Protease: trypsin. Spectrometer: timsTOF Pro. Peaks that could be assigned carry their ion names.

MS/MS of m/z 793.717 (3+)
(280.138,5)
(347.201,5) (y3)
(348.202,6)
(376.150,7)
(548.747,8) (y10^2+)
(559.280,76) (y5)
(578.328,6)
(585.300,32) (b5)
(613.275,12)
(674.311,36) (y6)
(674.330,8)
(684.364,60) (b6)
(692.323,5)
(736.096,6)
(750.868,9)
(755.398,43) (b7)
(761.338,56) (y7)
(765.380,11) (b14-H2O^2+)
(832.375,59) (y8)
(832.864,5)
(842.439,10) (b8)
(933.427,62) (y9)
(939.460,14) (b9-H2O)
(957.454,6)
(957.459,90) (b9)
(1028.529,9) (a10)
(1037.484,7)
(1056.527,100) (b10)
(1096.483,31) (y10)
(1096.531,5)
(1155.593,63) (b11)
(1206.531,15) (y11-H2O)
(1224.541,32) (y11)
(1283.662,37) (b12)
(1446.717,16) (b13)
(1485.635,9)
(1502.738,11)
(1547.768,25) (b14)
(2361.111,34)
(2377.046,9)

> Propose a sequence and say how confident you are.
REDLAVASDVVQYTASDPDTAR
Conf.: 99%

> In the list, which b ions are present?
b5, b6, b7, b8, b9, b10, b11, b12, b13 and b14.

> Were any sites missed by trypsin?
It contains 1, located after R1.

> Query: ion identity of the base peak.
The ion observed at m/z 1056.527 is b10. It represents the first 10 residues (REDLAVASDV), charge 1+.

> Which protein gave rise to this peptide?
Cadherin-1 (LOC116047882, A0A8C9XD45, Sander lucioperca), residues 522 to 543.